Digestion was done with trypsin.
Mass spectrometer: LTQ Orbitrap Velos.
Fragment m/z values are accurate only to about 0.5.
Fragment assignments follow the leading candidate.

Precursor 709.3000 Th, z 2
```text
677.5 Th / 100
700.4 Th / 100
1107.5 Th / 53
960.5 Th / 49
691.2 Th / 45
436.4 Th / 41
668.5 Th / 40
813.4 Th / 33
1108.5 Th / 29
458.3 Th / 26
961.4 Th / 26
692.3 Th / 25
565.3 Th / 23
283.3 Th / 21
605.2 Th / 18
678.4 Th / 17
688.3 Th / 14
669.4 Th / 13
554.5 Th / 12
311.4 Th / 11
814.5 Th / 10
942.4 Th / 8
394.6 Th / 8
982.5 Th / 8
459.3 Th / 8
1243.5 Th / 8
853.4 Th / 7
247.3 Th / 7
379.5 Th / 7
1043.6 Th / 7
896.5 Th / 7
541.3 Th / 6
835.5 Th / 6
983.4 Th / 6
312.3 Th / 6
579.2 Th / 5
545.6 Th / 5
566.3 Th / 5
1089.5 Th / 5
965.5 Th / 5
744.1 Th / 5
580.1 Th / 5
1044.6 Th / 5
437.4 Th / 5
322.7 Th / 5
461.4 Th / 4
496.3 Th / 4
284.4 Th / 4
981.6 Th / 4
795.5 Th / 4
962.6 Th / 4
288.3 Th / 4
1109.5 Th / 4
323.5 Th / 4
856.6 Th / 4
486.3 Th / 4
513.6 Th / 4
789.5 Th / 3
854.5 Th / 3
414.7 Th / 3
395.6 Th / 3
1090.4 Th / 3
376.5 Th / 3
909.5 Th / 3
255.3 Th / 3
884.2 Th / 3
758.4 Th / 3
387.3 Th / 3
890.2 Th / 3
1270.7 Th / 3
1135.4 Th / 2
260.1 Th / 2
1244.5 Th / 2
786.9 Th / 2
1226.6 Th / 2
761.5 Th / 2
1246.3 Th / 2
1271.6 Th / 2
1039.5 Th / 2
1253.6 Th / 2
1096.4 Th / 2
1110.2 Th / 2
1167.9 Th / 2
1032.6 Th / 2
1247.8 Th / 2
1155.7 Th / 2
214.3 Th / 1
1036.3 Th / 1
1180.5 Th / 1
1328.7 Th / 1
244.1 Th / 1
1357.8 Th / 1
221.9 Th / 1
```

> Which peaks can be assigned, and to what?
436.4 [y4] | 565.3 [y5] | 813.4 [y7] | 960.5 [y8] | 1107.5 [y9] | 554.5 [y9²⁺] | 1270.7 [y10] | 311.4 [b2] | 458.3 [b3] | 605.2 [b4] | 853.4 [b6] | 982.5 [b7] | 1039.5 [b8] | 1096.4 [b9] | 1243.5 [b10] | 795.5 [y7-H2O] | 942.4 [y8-H2O] | 1089.5 [y9-H2O] | 688.3 [b5-H2O] | 835.5 [b6-H2O] | 283.3 [a2 or y5²⁺] | 700.4 [prec-H2O²⁺] | 437.4 [y4 13C] | 459.3 [b3 13C] | 566.3 [y5 13C] | 814.5 [y7 13C] | 854.5 [b6 13C] | 961.4 [y8 13C] | 983.4 [b7 13C] | 1108.5 [y9 13C] | 1244.5 [b10 13C] | 1271.6 [y10 13C]

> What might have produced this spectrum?
M(ox)YFM(ox)TFEGGFR
How sure: confident, 99%
Lower-ranked matches: n/a

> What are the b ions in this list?
b2, b3, b4, b6, b7, b8, b9 and b10.

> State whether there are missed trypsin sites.
None were missed.